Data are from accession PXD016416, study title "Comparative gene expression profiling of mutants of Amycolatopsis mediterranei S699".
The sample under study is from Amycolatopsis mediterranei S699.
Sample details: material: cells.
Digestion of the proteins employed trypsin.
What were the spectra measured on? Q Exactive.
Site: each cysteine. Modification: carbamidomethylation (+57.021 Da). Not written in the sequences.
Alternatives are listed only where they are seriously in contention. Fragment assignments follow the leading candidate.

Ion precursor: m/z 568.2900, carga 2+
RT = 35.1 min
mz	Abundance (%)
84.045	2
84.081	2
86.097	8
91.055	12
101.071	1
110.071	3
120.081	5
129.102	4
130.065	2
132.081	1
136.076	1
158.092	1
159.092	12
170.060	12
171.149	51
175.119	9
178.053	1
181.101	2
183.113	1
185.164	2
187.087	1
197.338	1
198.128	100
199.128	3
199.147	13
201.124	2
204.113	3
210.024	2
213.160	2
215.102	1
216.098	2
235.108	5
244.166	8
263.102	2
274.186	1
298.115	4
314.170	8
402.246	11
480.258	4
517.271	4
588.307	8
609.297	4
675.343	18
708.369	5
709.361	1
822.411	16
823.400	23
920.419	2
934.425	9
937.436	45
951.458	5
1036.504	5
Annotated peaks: 175.119: y1+, 274.186: y2+, 402.246: y3+, 517.271: y4+, 588.307: y5+, 675.343: y6+, 822.411: y7+, 937.436: y8+, 1036.504: y9+, 199.147: b2+, 314.170: b3+, 158.092: y1-NH3+, 920.419: y8-NH3+, 171.149: a2+, 215.102: internal VD, 235.108: internal FS, 263.102: internal DF, 84.045: imm. Q-NH3, 101.071: imm. Q, 120.081: imm. F
Proposed sequence: VVDFSADQVR
ID confidence: 0.99
Modified residues: none
Molecular formula: C49H78N14O17
Calculated monoisotopic mass: 1134.5669 Da
Mass error: -1.3 ppm
Share of listed intensity explained: 46%
Backbone bonds with an ion: 9 of 9
Source protein: UDP-glucose 4-epimerase (RAM_02405, A0A9R0NQW5)
Residues: 274-283
Protein's organism: Amycolatopsis mediterranei
Apparently also in the isolation window: WQDVEAAYR, charge 2, m/z 569.27; its peaks: 480.258: y4+, 609.297: y5+, 708.369: y6+, 951.458: y8+